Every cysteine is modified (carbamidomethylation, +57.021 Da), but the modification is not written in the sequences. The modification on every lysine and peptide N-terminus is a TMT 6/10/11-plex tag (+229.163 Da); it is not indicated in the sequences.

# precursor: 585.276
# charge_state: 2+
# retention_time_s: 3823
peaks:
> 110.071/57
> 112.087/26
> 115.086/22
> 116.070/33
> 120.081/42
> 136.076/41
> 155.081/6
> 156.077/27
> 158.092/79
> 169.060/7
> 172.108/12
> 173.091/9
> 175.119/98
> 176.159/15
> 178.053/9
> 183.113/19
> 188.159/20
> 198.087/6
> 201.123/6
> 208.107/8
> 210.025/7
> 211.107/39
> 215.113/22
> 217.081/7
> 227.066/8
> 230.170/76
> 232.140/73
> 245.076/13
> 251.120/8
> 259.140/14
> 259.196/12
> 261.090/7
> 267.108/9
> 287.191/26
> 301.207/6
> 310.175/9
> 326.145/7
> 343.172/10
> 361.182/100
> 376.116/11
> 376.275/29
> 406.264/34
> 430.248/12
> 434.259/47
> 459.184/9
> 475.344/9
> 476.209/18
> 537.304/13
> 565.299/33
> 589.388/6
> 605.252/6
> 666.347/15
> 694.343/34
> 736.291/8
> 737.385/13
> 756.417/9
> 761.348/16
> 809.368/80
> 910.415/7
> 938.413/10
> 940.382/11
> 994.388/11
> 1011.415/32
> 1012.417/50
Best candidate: GFMEDEGR - confident
PTMs: only the fixed ones
Formula: C46[13C]4H77N12[15N]O17S
Calculated monoisotopic mass: 1168.5386 Da
Neutral mass: 1168.537 Da
Assigned peaks: y1 at 175.12; y2 at 232.14; y3 at 361.18; y4 at 476.21; y5 at 605.25; y6 at 736.29; b1 at 287.19; b2 at 434.26; b3 at 565.30; b4 at 694.34; b5 at 809.37; b6 at 938.41; y1-17 at 158.09; y2-17 at 215.11; y3-18 at 343.17; y4-17 at 459.18; a1 at 259.20; a2 at 406.26; a3 at 537.30; a4 at 666.35; a6 at 910.42; internal ED-28 at 217.08; internal ED-18 at 227.07; internal ED at 245.08; internal ME at 261.09; internal MED at 376.12; imm(R-17) at 112.09; imm(F) at 120.08; tag ion at 230.17

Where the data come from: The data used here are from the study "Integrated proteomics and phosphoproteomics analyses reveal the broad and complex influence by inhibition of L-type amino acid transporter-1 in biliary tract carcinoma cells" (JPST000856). Sample source (organism): Homo sapiens. Sample conditions: strain: KKU-100; material: biliary tract cancer cells; extract: whole proteome. The digestion used trypsin. Measurements were performed with Q Exactive as the instrument.